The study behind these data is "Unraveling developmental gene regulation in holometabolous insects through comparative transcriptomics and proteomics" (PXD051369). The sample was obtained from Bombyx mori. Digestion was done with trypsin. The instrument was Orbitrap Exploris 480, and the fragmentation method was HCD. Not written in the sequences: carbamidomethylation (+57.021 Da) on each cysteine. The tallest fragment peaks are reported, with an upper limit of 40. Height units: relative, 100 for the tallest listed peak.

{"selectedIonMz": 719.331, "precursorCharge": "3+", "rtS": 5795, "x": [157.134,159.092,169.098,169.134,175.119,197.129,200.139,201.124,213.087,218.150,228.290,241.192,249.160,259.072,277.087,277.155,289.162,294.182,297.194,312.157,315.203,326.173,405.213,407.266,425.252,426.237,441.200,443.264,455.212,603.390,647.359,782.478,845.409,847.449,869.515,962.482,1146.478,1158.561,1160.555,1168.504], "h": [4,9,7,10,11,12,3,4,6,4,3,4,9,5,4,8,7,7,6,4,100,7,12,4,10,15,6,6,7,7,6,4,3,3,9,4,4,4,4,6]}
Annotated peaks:
294.182 y2 +FK
407.266 y3 +L
603.390 y5 +PV
847.449 y7 +DE
962.482 y8 +D
277.087 b2 +EM(ox)
277.155 y2-17
1160.555 y10-17
213.087 b2-64
259.072 b2-18
Peptide candidates:
  EM(ox)YPDVEVNTDDEPVLFK (highly likely)
Modified residues: oxidation on M2 | Molecular formula: C95H142N20O35S | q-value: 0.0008